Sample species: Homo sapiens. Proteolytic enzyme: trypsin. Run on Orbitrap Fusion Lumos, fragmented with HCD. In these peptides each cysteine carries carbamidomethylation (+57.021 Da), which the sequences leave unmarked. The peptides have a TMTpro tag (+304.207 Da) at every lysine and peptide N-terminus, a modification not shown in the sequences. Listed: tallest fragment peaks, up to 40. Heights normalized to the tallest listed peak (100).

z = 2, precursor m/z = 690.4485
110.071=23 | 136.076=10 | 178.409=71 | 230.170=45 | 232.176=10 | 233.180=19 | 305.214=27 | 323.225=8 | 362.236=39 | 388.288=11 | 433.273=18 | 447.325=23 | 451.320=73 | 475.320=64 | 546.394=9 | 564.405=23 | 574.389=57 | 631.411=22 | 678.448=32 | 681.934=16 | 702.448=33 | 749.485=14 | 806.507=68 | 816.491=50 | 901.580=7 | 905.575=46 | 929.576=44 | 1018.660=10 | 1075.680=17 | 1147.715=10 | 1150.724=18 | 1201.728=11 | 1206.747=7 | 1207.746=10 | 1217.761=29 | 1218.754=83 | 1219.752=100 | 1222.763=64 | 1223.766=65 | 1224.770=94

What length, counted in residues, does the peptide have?
A total of 8 residues.

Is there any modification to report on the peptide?
No modifications to list.

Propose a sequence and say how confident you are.
GIVGANLK (confidence 99%)

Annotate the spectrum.
451.32: y1+ +K, 564.41: y2+ +L, 678.45: y3+ +N, 749.49: y4+ +A, 806.51: y5+ +G, 905.58: y6+ +V, 1018.66: y7+ +I, 362.24: b1+ +G, 475.32: b2+ +I, 574.39: b3+ +V, 631.41: b4+ +G, 702.45: b5+ +A, 816.49: b6+ +N, 929.58: b7+ +L, 447.33: a2+, 546.39: a3+, 901.58: a7+, 681.93: prec-NH3++, 305.21: cleaved tag

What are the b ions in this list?
b1, b2, b3, b4, b5, b6 and b7.